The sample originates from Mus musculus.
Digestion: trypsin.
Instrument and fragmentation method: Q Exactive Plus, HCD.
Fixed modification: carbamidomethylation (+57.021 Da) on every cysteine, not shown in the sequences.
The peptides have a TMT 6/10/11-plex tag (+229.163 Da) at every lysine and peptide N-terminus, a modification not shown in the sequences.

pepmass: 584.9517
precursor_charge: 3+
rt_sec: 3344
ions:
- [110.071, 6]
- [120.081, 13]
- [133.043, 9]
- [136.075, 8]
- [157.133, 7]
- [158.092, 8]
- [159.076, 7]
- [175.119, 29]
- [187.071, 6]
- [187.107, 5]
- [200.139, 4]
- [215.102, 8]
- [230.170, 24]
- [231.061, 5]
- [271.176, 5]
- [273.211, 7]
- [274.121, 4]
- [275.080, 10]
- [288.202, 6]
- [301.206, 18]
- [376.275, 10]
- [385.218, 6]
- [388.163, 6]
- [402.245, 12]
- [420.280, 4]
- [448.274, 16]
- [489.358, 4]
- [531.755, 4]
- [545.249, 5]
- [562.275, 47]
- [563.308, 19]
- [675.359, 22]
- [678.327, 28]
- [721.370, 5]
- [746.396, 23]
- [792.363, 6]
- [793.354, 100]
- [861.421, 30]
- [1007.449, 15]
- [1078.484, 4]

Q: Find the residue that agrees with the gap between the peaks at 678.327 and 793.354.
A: With a residue mass of 115.027, aspartate (D) matches the gap of 115.027.

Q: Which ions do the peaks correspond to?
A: 793.354 -> b5; 562.275 -> y4; 861.421 -> y7; 175.119 -> y1; 678.327 -> b4; 230.170 -> intact tag; 746.396 -> y6; 675.359 -> y5; 301.206 -> b1; 448.274 -> b2; 1007.449 -> b7; 120.081 -> imm(F); 402.245 -> y3; 275.080 -> int. CN; 133.043 -> imm(C(cam)); 215.102 -> int. DV; 158.092 -> y1-NH3; 159.076 -> int. DA-CO; 273.211 -> a1; 385.218 -> y3-NH3; 288.202 -> y2; 187.071 -> int. DA; 388.163 -> int. LCN; 187.107 -> int. DV-CO; 231.061 -> int. DN(deam); 271.176 -> y2-NH3; 545.249 -> y4-NH3; 274.121 -> int. LC; 1078.484 -> b8; 420.280 -> a2

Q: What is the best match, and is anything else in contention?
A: AFDN(deam)DVDALCNLR
Estimated confidence: 0.99

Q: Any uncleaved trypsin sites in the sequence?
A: Zero missed sites.

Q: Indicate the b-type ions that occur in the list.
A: b1, b2, b4, b5, b7 and b8.

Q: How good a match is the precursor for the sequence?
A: The mass error is -1.1 ppm, as the calculated m/z is 584.9523.